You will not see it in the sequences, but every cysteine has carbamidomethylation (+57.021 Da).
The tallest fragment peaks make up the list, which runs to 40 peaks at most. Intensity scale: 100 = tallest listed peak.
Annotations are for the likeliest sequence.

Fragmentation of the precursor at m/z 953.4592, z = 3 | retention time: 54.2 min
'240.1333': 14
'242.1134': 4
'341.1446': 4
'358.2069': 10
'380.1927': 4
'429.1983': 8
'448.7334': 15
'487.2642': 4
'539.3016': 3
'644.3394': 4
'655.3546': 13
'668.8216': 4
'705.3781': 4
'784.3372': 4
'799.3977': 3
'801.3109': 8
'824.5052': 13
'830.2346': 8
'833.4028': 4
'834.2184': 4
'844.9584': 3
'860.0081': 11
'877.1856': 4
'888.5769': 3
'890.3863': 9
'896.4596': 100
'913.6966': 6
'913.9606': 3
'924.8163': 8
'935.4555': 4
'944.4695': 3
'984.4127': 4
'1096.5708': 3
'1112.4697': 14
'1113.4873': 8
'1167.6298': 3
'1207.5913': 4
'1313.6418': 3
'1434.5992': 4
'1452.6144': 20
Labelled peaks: 240.1333 is int(APA), 242.1134 is int(PGS), 341.1446 is int(GPDA), 429.1983 is b4, 448.7334 is y9 2+, 487.2642 is y4, 655.3546 is y6, 784.3372 is b7, 799.3977 is y8, 896.4596 is y9, 984.4127 is b9, 1096.5708 is y11, 1112.4697 is b10, 1167.6298 is y12, 1434.5992 is b14-H2O, 1452.6144 is b14
Suggested sequence: LGEEPEEEAQGPDAPAAASLPGSPAPSQR, probability 0.90
PTMs: none; Share of listed intensity explained: 62%; Bond coverage: 11 of 28; Taxon: Homo sapiens; Residues whose order the peaks leave open: L1-E4, P5-E7, E8-A9, G11-A14, P15-A17, S19-L20, G22-S23, P24-A25, P26-R29

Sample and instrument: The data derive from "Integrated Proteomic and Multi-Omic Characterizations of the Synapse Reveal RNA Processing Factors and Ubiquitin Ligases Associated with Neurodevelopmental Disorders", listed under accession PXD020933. The study's record names Homo sapiens and Mus musculus. The sample: strain: hiPSC-derived induced neurons; material: induced neurons; time: 3 weeks; extract: postsynaptic density fraction. Digest: trypsin. Setup: Q Exactive, HCD.